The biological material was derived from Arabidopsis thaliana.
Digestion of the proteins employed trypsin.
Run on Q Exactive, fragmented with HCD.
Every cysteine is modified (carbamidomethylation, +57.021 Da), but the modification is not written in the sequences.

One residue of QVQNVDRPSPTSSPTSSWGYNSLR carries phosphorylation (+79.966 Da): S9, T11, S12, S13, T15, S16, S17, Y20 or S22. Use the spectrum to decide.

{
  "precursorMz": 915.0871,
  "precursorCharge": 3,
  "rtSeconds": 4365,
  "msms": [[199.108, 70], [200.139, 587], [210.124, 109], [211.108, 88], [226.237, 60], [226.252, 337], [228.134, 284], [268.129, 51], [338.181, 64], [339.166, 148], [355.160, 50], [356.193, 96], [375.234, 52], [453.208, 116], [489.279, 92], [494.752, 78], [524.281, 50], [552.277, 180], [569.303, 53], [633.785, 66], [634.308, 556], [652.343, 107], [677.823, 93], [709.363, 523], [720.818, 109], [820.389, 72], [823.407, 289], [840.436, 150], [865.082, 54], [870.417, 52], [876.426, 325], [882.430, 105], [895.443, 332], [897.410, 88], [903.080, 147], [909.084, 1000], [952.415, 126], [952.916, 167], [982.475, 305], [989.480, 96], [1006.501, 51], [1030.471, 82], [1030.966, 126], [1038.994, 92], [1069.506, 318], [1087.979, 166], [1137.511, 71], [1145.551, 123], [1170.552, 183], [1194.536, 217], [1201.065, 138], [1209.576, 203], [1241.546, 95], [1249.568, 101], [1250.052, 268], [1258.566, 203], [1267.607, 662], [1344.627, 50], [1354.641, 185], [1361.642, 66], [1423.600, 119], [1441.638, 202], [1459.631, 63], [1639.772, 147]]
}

It is on S9, making the peptide QVQNVDRPS(ph)PTSSPTSSWGYNSLR. Take y15++ at 820.389 and y15 at 1639.772: this evidence fits S9 and not T11. Compatible with y15++ at 820.389 and y15 at 1639.772: S9. Not compatible: S12. Compatible with y12++ at 677.823, y12 at 1354.641 and y15 at 1639.772: S9. Not compatible: S13.

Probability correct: 98%
Peak assignments:
- precursor-H2O+++, 909.08
- y11, 1267.61
- a2, 200.14
- y11++, 634.31
- y6, 709.36
- y7, 895.44
- y9, 1069.51
- y8, 982.48
- b7-NH3, 823.41
- b2, 228.13
- y22-NH3++, 1250.05
- y21++, 1194.54
- y22++, 1258.57
- y22-H3PO4++, 1209.58
- y12, 1354.64
- y10, 1170.55
- b5-NH3, 552.28
- y17++ 13C, 952.92
- y19++, 1087.98
- b7, 840.44
- b3-NH3, 339.17
- y15, 1639.77
- y17++, 952.42
- y18++ 13C, 1030.97
- y21-H3PO4++, 1145.55
- b4-NH3, 453.21
- b2-H2O, 210.12
- y5, 652.34
- precursor-H3PO4+++, 882.43
- y22-H2O++, 1249.57
- b3, 356.19
- y12++, 677.82
- y4, 489.28
- y19-H3PO4++, 1038.99
- b2-NH3, 211.11
- y18++, 1030.47
- y15++, 820.39
- y20++, 1137.51
- int(PT), 199.11
- b3-H2O, 338.18
- b13-NH3, 1459.63
- b5, 569.30
- y3, 375.23
- b9-H3PO4, 1006.50